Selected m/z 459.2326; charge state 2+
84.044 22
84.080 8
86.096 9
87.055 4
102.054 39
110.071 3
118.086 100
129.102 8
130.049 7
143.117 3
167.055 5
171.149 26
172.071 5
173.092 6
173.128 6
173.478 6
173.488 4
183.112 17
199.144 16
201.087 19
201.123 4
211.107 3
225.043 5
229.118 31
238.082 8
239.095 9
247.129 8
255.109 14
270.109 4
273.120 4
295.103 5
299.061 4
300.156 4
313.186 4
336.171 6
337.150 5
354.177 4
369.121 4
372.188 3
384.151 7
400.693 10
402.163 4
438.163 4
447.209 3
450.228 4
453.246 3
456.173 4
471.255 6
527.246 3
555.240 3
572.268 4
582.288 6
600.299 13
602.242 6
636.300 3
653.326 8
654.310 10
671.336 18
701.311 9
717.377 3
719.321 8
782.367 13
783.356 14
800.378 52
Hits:
  VVNGTEAEV	almost certain
Chemical formula: C38H64N10O16
Calculated mass: 916.4502 Da
Intensity explained: 72%
Cleavages seen: 6 of 8
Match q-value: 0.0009
From protein: Striatin (STRN, O43815)
Location: 205-213
Precursor neutral mass: 916.451 Da
Explained peaks:
84.044 imm. E-H2O
87.055 imm. N
102.054 imm. E
118.086 y1
171.149 a2
172.071 int NG
173.092 int EA-CO
199.144 b2
201.087 int EA
229.118 y2-H2O
247.129 y2
255.109 int NGT-H2O
273.120 int NGT
300.156 y3-H2O
313.186 b3
372.188 int VNGT
402.163 int NGTE
447.209 y4
450.228 prec-H2O(2+)
453.246 b5-H2O
471.255 b5
582.288 b6-H2O
600.299 b6
653.326 b7-H2O
654.310 b7-NH3
671.336 b7
701.311 y7-H2O
719.321 y7
782.367 b8-H2O
783.356 b8-NH3
800.378 b8

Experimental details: Taxon: Homo sapiens. Conditions of this sample: run type: fraction series; strain: SK-N-MC expressing HLA-A*02:01; material: cells; health: Ewing sarcoma; treatment: interferon gamma; dose: 100 IU/mL; time: 24 h; extract: HLA class I peptides (bb7.2 immunoprecipitation); fraction: 9. No digest: the peptides were measured without adding a protease. The measurements used Orbitrap Fusion as the mass spectrometer and HCD for fragmentation.